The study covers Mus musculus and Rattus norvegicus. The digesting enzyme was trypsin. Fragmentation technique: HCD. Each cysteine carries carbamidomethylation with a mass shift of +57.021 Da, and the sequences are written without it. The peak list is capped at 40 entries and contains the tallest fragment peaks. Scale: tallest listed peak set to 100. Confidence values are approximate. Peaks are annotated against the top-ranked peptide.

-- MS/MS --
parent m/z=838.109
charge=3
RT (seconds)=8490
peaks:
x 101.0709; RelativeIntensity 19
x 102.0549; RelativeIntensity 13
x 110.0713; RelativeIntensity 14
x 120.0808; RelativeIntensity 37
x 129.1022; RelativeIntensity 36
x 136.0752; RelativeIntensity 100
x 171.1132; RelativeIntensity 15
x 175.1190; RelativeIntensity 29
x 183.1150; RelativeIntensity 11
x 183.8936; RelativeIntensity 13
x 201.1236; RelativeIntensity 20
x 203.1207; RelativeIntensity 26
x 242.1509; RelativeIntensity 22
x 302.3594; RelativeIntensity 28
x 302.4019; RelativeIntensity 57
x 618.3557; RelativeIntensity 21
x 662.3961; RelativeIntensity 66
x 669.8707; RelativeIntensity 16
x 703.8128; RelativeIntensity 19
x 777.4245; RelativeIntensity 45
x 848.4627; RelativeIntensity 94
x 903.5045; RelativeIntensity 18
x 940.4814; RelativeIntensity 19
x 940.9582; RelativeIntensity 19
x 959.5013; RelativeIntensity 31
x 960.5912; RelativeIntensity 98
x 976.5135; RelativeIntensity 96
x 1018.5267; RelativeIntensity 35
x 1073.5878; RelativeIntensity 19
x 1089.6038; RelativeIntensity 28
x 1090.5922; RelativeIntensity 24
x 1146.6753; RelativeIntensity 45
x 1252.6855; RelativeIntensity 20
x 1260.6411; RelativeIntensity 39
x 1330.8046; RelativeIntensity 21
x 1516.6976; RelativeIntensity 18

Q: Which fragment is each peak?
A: y(1) = 175.1190; y(5) = 662.3961; y(6) = 777.4245; y(7) = 848.4627; y(8) = 976.5135; y(9) = 1089.6038; y(10) = 1252.6855; b(5) = 618.3557; b(8) = 903.5045; b(9) = 1018.5267; b(11) = 1260.6411; y(8)-NH3 = 959.5013; b(2)-H2O++ = 120.0808; int LG = 171.1132; int LQ = 242.1509; Imm-Q = 101.0709; Imm-E = 102.0549; Imm-Y = 136.0752; y(9) iso1 = 1090.5922

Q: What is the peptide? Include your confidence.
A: KQTFLGLDDLEYLQADFNLLR
Confidence: secure
Next best: -

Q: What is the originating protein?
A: SLIT and NTRK-like protein 1 (Slitrk1, Q810C1, Mus musculus), residues 123 to 143 (shared; other genes: 1).